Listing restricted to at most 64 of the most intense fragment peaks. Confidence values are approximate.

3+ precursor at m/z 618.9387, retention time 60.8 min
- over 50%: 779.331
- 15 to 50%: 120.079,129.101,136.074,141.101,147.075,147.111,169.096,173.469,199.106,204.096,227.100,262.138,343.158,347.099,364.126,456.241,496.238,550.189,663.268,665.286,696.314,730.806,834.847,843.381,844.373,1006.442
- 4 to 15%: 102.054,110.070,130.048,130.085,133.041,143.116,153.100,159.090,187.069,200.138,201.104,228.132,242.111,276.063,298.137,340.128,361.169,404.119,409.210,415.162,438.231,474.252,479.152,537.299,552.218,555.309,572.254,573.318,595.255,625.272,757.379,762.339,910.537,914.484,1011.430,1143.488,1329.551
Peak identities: 147.111 (y1+ +K); 262.138 (y2+ +D); 496.238 (y4+ +SF); 625.272 (y5+ +E); 696.314 (y6+ +A); 843.381 (y7+ +F); 1006.442 (y8+ +Y); 572.254 (y9++ +H); 665.286 (y11++ +GE); 730.806 (y12++ +M); 779.331 (y13++ +P); 595.255 (y15+++ +PE); 169.096 (b2+ +AP); 298.137 (b3+ +E); 129.101 (y1-H2O+); 130.085 (y1-NH3+); 834.847 (y14-H2O++); 141.101 (a2+); 187.069 (int. GE); 199.106 (int. PE-CO); 227.100 (int. PE); 415.162 (int. EPMG); 552.218 (int. PMGEH); 102.054 (imm. E); 110.070 (imm. H); 120.079 (imm. F); 136.074 (imm. Y)
Sequence: APEPMGEHYFAESFDK
Confidence: 99%
Lower-ranked matches: none
Elemental formula: C84H115N19O27S
Calculated monoisotopic mass: 1853.7931 Da
Bond coverage: 13 of 15
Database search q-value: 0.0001
Observed mass: 1853.794 Da

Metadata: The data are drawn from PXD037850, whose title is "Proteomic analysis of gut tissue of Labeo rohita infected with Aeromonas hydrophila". Species: Labeo rohita. Recorded for this sample: material: intestine tissue; treatment: vehicle (PBS injection); time: 48 hours post infection. Cleavage enzyme: trypsin. Note that the data were acquired on Orbitrap Fusion with HCD fragmentation.